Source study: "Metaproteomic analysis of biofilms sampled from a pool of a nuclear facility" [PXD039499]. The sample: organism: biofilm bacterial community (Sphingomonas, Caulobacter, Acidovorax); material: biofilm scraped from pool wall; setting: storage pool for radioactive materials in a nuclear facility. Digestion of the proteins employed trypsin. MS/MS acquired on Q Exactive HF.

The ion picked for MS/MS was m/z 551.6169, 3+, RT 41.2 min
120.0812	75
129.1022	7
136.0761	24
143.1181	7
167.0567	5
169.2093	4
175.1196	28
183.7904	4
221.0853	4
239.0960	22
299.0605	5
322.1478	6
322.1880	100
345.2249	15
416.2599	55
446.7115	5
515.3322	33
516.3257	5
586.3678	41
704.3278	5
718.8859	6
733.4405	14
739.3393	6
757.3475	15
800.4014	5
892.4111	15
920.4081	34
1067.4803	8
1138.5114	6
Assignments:
120.08 → immonium F
416.26 → y4
586.37 → y6
920.41 → b8
515.33 → y5
175.12 → y1
136.08 → immonium Y
345.22 → y3
757.35 → b7
892.41 → a8
733.44 → y7
1067.48 → b9
718.89 → y13^2+
739.34 → b7-H2O
1138.51 → b10
Best hit: TDERPASYFAVAVAR
Estimated confidence: 0.99
Other contenders: -
Elemental formula: C73H113N21O23; Calculated mass: 1651.8318 Da; Matched intensity: 67%; Neutral mass: 1651.829 Da; Stretches of unproven order: T1-D2, E3-S7, V13-A14